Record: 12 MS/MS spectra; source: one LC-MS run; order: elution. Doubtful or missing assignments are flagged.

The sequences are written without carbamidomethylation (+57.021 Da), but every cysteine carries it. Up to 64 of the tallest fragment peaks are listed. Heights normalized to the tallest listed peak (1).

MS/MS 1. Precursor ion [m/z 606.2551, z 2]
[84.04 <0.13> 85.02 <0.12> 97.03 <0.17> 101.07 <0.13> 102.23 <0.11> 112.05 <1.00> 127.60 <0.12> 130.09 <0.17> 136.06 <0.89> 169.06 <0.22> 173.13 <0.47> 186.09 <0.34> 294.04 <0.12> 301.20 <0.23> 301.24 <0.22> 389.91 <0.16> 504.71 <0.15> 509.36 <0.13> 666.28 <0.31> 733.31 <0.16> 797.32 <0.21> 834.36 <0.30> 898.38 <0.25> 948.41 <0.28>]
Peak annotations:
immonium E-H2O 84.04
immonium Q 101.07
y1-NH3 130.09
b2-NH3 169.06
b2 186.09
y9-H2O^2 504.71
y6 666.28
y7 797.32
y8-CH4SO 834.36
y8 898.38
Likeliest peptide: GQQTMADEM(ox)GK, probability 0.85; else anything else, probability 0.15
Error: -0.1 ppm
Bond coverage: 4 of 10
Organism: Segatella baroniae
Order not shown by the fragments: G1-Q2, A6-K11

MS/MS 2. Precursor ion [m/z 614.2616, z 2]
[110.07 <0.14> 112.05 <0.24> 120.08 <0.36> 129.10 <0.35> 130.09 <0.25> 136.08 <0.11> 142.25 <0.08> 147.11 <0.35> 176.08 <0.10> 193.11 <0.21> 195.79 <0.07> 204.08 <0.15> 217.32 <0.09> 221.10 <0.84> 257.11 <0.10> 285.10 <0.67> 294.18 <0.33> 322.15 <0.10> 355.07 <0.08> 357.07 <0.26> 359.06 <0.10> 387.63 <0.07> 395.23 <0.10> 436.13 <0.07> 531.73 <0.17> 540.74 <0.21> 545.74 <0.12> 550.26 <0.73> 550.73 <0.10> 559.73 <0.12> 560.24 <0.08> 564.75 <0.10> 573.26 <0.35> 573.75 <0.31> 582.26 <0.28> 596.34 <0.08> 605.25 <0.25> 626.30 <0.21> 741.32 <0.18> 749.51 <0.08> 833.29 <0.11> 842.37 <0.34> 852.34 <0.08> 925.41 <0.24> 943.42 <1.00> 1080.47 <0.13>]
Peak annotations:
immonium H 110.07
immonium F 120.08
y1-H2O 129.10
y1-NH3 130.09
y1 147.11
b2-CH4SO 221.10
a2 257.11
b2 285.10
y2 294.18
b3-CH4SO 322.15
y3 395.23
y9-H2O^2 531.73
y9^2 540.74
p-CH4SO^2 582.26
p-H2O^2 605.25
y5 626.30
y6 741.32
b7 833.29
y7 842.37
y8-H2O 925.41
y8 943.42
y9 1080.47
Likeliest peptide: M(ox)HTTDCATFK, probability 0.99
Error: +2.2 ppm
Bond coverage: 8 of 9
Organism: Segatella baroniae
Order not shown by the fragments: C6-A7

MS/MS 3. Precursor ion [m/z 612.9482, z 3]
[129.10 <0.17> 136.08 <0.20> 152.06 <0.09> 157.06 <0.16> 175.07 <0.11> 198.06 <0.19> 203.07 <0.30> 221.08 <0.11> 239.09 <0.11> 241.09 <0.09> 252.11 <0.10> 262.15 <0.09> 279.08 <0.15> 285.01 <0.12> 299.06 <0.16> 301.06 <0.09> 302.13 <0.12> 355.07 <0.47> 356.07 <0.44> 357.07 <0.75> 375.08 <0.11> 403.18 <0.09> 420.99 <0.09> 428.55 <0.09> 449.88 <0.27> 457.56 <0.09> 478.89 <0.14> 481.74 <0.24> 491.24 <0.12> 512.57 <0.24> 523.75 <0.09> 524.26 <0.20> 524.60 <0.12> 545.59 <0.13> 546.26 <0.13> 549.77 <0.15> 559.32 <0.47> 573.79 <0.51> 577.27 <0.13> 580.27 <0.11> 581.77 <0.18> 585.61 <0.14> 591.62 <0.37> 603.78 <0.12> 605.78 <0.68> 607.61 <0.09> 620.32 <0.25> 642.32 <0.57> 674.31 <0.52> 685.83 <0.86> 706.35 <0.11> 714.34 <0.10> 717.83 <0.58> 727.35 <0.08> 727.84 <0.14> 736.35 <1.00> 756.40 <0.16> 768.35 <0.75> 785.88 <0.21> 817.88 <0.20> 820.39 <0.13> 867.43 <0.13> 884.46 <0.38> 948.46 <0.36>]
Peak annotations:
immonium Y 136.08
a2 175.07
b2 203.07
b3 302.13
b4 403.18
y13^3 512.57
y14^3 545.59
y10-CH4SO^2 573.79
y9^2 577.27
p-CH4SO^3 591.62
y10^2 605.78
y5 620.32
y11-CH4SO^2 642.32
y11^2 674.31
y12-CH4SO^2 685.83
y12^2 717.83
y13-CH4SO^2 736.35
y13^2 768.35
y14-CH4SO^2 785.88
y14^2 817.88
Likeliest peptide: SDVTSHGTM(ox)ERPANYR, probability 0.90
Error: +0.4 ppm
Bond coverage: 7 of 15
Organism: Segatella baroniae
Order not shown by the fragments: S1-D2, T8-R11, P12-R16

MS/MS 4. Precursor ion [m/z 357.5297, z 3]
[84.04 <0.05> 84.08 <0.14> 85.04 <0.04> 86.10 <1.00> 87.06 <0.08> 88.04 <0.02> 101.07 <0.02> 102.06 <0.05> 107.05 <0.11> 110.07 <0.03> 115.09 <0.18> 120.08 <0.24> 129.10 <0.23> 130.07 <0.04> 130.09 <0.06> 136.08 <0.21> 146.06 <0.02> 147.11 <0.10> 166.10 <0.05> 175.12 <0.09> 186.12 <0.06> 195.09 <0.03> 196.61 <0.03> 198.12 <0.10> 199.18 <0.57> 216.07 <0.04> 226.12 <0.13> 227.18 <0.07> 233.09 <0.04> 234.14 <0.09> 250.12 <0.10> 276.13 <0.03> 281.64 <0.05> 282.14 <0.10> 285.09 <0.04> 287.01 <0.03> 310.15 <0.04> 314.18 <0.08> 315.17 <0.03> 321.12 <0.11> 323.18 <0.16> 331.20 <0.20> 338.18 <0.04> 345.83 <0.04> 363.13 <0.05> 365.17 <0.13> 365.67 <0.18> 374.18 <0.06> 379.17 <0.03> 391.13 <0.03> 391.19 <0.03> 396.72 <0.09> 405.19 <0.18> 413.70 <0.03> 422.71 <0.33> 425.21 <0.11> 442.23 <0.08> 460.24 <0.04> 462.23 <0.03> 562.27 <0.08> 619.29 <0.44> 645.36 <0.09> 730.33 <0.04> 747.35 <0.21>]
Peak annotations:
immonium Q-NH3 84.04
immonium L/I 86.10
immonium Q 101.07
immonium H 110.07
immonium Y 136.08
y1 175.12
GH internal 195.09
PQ-CO internal 198.12
a2 199.18
PQ internal 226.12
b2 227.18
y4^2 281.64
y7^3 282.14
y5^2 310.15
y2 338.18
y6-H2O^2 365.17
y6-NH3^2 365.67
y6^2 374.18
y7-H2O^2 413.70
y7^2 422.71
y3 425.21
y4 562.27
y5 619.29
y6-NH3 730.33
y6 747.35
Likeliest peptide: LIPQGHSYR, probability 0.99
Error: +0.4 ppm
Bond coverage: 7 of 8
Organism: Segatella baroniae
Order not shown by the fragments: none

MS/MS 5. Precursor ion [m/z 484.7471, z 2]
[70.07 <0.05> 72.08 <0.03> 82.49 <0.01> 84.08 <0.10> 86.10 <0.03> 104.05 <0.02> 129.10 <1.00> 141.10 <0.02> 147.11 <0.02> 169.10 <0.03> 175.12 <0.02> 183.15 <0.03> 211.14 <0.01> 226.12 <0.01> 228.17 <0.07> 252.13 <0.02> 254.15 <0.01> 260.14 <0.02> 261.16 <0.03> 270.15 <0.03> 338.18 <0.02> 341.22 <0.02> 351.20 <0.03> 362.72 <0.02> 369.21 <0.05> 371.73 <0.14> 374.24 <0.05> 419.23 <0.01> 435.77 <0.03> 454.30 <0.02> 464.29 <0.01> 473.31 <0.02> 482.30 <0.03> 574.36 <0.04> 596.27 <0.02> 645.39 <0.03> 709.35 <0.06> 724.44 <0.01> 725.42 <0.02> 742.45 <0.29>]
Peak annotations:
immonium K-NH3 84.08
immonium L/I 86.10
immonium M 104.05
y1 175.12
b2 260.14
y2 338.18
y6^2 419.23
y4 596.27
y5 709.35
Likeliest peptide: MKIEEYR, probability 0.90
Error: -0.1 ppm
Bond coverage: 5 of 6
Organism: Segatella baroniae
Order not shown by the fragments: none

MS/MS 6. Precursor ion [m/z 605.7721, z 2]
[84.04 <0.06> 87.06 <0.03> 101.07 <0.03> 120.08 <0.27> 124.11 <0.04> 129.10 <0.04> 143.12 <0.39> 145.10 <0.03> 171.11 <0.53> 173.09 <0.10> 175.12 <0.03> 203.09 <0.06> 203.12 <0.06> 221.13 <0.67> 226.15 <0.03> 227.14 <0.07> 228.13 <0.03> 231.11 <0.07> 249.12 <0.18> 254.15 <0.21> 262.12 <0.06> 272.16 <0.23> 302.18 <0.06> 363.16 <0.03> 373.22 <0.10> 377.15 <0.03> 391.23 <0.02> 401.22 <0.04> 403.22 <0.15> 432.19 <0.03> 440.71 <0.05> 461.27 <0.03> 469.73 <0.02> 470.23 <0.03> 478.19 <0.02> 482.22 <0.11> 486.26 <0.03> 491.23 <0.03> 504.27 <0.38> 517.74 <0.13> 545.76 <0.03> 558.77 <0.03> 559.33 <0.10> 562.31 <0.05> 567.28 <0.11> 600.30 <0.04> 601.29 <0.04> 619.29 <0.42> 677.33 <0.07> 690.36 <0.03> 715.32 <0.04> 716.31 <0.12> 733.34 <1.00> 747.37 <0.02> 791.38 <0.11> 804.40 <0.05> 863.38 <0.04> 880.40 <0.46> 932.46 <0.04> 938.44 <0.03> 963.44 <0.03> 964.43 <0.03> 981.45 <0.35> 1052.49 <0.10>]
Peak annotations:
immonium Q-NH3 84.04
immonium N 87.06
immonium Q 101.07
y1 175.12
y5 559.33
y6 690.36
y7 804.40
y8 932.46
Likeliest peptide: M(ox)MQNMPTVSR, probability 0.70; else MM(ox)QNMPTVSR, probability 0.10; else anything else, probability 0.20

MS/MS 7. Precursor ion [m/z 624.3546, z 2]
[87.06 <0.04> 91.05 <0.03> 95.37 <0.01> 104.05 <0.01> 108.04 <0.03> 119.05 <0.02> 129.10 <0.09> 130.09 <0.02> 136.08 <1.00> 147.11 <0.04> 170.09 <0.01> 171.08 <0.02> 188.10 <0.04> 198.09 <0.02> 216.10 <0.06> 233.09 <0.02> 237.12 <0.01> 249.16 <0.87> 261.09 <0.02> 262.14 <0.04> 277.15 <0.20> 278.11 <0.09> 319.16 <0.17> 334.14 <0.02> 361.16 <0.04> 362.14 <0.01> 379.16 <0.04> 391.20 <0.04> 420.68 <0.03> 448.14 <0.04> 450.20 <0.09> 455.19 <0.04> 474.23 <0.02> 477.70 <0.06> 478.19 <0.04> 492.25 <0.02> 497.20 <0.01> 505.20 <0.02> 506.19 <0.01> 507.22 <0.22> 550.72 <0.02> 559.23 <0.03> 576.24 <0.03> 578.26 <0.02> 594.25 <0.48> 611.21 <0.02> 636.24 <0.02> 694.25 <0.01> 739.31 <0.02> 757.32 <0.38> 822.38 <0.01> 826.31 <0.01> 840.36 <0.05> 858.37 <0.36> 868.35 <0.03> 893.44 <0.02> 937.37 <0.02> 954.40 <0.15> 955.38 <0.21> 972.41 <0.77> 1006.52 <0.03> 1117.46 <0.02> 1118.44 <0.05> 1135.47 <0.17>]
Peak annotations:
immonium M 104.05
y1-H2O 129.10
y1-NH3 130.09
y1 147.11
y9 893.44
y10 1006.52
Likeliest peptide: KIIAEVGATSMK, probability 0.90
Error: -0.7 ppm
Bond coverage: 3 of 11
Organism: Segatella baroniae
Order not shown by the fragments: K1-I2, A4-M11
Likely co-fragmented peptide: LYNTYSGMGDK, charge 2, m/z 624.78; its peaks: y2 262.14, b2 277.15, y3 319.16, b3 391.20, y4 450.20, b4 492.25, y5 507.22, y6 594.25, y7 757.32, y8 858.37, y9 972.41, y10 1135.47

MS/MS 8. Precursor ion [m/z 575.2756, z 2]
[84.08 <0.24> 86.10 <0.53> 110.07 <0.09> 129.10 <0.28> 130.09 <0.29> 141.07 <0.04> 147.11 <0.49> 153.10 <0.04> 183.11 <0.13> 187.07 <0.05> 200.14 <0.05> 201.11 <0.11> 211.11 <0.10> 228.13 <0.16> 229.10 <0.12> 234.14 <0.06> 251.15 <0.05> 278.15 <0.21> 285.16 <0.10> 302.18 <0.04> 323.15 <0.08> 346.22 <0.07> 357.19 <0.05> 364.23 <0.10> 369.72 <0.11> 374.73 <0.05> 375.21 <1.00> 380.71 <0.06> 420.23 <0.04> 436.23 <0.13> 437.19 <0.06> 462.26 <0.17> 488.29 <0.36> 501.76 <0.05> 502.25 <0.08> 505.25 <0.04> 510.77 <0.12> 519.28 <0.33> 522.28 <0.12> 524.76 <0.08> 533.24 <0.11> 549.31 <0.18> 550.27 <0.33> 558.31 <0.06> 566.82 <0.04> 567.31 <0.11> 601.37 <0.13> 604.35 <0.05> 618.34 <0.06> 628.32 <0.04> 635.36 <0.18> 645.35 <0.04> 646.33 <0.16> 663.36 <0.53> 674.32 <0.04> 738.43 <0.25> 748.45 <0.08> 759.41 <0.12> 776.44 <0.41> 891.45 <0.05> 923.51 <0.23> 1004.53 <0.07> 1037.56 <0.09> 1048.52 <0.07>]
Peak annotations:
immonium K-NH3 84.08
immonium L/I 86.10
y1-H2O 129.10
y1-NH3 130.09
y1 147.11
b2 187.07
y2-H2O 200.14
y4 420.23
y6 604.35
Likeliest peptide: ADETEALAMAK, probability 0.90
Error: -1.5 ppm
Bond coverage: 4 of 10
Organism: Segatella baroniae
Order not shown by the fragments: A1-D2, E3-E5, A6-L7, A8-A10
Likely co-fragmented peptide: LNGQHILPMK, charge 2, m/z 575.82; its peaks: b2 228.13, y2 278.15, b3 285.16, y3 375.21, y4 488.29, b5 550.27, y5 601.37, b6 663.36, y6 738.43, b7 776.44, y8 923.51, b9 1004.53, y9 1037.56

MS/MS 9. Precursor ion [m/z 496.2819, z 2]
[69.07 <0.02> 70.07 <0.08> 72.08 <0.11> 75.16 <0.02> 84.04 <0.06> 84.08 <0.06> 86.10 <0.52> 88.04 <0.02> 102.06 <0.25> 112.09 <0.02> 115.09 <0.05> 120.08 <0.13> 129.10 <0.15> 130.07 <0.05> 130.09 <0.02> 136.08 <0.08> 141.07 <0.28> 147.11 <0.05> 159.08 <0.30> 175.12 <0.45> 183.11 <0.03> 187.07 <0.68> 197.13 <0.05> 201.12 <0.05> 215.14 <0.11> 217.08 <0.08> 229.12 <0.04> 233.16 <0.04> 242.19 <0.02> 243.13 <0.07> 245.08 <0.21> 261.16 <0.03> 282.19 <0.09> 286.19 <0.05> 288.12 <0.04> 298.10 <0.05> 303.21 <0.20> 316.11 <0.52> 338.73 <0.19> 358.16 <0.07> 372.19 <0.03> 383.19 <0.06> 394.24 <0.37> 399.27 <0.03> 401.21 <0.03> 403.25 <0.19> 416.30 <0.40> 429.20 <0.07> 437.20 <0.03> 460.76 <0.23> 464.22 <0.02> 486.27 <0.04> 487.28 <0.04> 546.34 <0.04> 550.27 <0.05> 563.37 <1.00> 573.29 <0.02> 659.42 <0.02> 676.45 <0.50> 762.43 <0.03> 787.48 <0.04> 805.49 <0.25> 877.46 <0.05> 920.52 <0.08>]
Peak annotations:
immonium E-H2O 84.04
immonium K-NH3 84.08
immonium L/I 86.10
immonium D 88.04
immonium E 102.06
immonium R-NH3 112.09
immonium F 120.08
a2 159.08
y1 175.12
b2 187.07
EL-CO internal 215.14
DE-CO internal 217.08
LF-CO internal 233.16
LK internal 242.19
EL internal 243.13
DE internal 245.08
LF internal 261.16
y4^2 282.19
y2-NH3 286.19
a3 288.12
b3-H2O 298.10
y2 303.21
b3 316.11
y5^2 338.73
DEL internal 358.16
y6-H2O^2 394.24
y3-NH3 399.27
y6^2 403.25
y3 416.30
b4 429.20
y7^2 460.76
p-H2O^2 487.28
y4-NH3 546.34
y4 563.37
y5-NH3 659.42
y5 676.45
y6-H2O 787.48
y6 805.49
y7 920.52
Likeliest peptide: ADELFLKR, probability 0.99
Error: -0.6 ppm
Bond coverage: 7 of 7
Organism: Segatella baroniae
Order not shown by the fragments: none

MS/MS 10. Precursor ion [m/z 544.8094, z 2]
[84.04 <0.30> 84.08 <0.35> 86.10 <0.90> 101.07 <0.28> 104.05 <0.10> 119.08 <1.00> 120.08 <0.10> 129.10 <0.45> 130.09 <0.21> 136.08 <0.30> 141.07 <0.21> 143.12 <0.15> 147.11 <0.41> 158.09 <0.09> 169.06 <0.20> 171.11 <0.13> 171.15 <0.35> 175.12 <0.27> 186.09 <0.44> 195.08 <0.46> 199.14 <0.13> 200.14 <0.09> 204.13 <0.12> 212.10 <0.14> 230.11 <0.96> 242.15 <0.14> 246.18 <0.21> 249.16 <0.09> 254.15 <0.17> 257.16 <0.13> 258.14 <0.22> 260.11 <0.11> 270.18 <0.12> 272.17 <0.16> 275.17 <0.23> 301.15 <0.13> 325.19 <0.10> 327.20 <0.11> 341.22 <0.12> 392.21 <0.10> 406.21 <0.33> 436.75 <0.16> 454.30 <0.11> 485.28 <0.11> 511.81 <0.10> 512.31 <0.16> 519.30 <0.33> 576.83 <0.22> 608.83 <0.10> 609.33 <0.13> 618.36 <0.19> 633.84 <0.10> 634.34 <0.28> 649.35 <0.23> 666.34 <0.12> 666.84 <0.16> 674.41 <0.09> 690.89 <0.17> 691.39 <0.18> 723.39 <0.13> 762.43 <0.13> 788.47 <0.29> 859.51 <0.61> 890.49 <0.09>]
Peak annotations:
immonium Q-NH3 84.04
immonium K-NH3 84.08
immonium L/I 86.10
immonium Q 101.07
immonium M 104.05
y1-H2O 129.10
y1-NH3 130.09
y1 147.11
b2-H2O 212.10
b2 230.11
AGL internal 242.15
y2-H2O 257.16
y2-NH3 258.14
GLV internal 270.18
y2 275.17
b3 301.15
AGLV internal 341.22
y3 406.21
y4 519.30
y5 618.36
y7 788.47
y8 859.51
Likeliest peptide: TQAGLVLMQK, probability 0.99
Error: -1.6 ppm
Bond coverage: 7 of 9
Organism: Segatella baroniae
Order not shown by the fragments: T1-Q2, G4-L5

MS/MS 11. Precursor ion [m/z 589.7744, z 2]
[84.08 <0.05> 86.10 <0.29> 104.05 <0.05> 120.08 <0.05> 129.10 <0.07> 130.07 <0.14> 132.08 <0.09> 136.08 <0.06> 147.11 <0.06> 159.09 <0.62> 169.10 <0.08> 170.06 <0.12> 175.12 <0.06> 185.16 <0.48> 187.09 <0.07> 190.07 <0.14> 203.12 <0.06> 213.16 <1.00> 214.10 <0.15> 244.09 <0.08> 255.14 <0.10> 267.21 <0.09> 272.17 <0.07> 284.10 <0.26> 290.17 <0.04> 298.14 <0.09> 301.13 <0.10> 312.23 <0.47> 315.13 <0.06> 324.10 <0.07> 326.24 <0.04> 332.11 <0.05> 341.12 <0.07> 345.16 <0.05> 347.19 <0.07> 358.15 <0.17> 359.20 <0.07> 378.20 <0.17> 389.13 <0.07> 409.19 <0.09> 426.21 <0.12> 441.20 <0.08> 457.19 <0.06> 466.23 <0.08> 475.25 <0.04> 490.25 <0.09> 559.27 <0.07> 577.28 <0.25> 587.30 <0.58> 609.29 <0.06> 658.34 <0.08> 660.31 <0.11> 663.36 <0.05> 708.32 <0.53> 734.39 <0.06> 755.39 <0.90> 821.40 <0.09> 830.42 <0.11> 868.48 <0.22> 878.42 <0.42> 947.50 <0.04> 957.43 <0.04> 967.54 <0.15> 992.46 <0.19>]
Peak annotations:
immonium L/I 86.10
immonium M 104.05
immonium W 159.09
y1 175.12
y2-NH3 255.14
y2 272.17
b2-NH3 284.10
b2 301.13
b3-NH3 341.12
b3 358.15
y3 359.20
y4 490.25
y5-H2O 559.27
y5 577.28
y6 708.32
y7 821.40
y8 878.42
y9 992.46
Likeliest peptide: WNGIMSMSPR, probability 0.99
Error: -2.5 ppm
Bond coverage: 9 of 9
Organism: Segatella baroniae
Order not shown by the fragments: none

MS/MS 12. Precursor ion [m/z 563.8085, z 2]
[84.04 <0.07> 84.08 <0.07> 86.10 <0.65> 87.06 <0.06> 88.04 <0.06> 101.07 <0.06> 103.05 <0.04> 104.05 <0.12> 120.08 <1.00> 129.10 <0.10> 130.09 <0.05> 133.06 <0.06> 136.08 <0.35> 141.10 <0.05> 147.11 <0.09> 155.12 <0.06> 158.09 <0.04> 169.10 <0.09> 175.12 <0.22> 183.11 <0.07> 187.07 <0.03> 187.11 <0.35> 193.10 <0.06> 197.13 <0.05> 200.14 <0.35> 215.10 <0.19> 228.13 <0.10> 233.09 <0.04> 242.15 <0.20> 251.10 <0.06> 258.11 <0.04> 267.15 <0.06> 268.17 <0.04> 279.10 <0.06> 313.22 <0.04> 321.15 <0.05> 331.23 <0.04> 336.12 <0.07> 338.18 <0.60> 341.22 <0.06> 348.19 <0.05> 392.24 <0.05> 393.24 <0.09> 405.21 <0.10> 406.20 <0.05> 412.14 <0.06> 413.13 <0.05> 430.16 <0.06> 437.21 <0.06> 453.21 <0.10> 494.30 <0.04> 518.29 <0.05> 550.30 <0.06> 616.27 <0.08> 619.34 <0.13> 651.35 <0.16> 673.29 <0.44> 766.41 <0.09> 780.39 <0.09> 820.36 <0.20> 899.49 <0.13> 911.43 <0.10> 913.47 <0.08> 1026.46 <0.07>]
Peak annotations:
immonium E-H2O 84.04
immonium K-NH3 84.08
immonium L/I 86.10
a1 87.06
y1-H2O 129.10
y1-NH3 130.09
immonium Y 136.08
y1 147.11
a2 200.14
b2 228.13
y3-H2O 313.22
y3 331.23
LYA internal 348.19
IYE internal 406.20
y4 494.30
y7 899.49
Likeliest peptide: NIYELYALK, probability 0.95
Error: -4.0 ppm
Bond coverage: 4 of 8
Organism: Segatella baroniae
Order not shown by the fragments: N1-I2, Y3-L5, A7-L8
Likely co-fragmented peptide: DVFFTIGSNK, charge 2, m/z 564.29; its peaks: b2 215.10, y4 405.21, y5 518.29, y6 619.34, y7 766.41, b7 780.39, y8 913.47

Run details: The origin of the sample is Segatella baroniae B14. Conditions of this sample: strain: B14; material: cells; medium: M2-B. For digestion, trypsin was used. MS/MS on Q Exactive HF, fragmentation by HCD.